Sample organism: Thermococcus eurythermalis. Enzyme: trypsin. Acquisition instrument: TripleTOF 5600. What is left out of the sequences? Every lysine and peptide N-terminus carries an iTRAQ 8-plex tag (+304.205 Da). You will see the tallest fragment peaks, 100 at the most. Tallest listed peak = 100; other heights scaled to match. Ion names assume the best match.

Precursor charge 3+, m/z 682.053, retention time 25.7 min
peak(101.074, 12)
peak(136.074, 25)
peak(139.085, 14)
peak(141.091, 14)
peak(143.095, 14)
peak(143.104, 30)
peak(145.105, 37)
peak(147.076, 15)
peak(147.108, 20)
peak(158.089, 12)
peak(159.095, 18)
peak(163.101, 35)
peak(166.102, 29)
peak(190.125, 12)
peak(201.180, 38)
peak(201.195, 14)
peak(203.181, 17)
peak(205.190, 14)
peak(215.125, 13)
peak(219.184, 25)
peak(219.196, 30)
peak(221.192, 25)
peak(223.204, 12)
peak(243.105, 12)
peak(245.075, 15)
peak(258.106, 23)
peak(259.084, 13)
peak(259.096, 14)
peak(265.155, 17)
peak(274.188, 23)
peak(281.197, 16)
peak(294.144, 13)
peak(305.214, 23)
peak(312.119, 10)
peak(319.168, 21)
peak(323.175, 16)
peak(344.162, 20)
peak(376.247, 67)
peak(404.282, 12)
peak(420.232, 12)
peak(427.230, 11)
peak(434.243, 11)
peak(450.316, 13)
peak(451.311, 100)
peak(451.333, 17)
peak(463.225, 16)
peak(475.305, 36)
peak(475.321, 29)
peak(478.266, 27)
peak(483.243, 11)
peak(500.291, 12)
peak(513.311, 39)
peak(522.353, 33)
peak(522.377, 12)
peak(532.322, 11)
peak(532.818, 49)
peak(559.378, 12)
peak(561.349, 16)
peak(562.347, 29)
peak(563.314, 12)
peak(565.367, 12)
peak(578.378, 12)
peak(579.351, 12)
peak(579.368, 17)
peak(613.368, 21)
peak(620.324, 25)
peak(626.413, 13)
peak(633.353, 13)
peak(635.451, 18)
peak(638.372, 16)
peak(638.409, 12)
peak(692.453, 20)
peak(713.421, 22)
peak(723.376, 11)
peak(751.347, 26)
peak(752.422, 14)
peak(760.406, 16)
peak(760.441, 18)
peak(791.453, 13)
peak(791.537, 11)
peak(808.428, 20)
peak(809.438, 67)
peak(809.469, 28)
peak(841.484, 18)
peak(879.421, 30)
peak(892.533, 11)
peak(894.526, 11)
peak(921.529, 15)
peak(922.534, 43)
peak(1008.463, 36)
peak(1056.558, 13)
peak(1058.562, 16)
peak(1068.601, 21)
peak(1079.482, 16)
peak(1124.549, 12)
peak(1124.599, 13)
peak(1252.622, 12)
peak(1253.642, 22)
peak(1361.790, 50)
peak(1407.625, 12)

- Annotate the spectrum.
  136.07 → immonium Y
376.25 → b1
451.31 → y1
475.32 → b2
562.35 → y2-NH3
579.37 → y2
638.37 → b3
692.45 → y3
752.42 → b5
791.54 → y4
809.44 → b6
894.53 → a7
922.53 → b7
1124.60 → b9
1253.64 → b10

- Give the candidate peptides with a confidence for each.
  AVYGGGISDEVLQK 99%

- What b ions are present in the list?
  b1, b2, b3, b5, b6, b7, b9 and b10.

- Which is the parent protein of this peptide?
  CRISPR-associated protein Cas3 (TEU_06670, A0A097QU84), residues 668 to 681.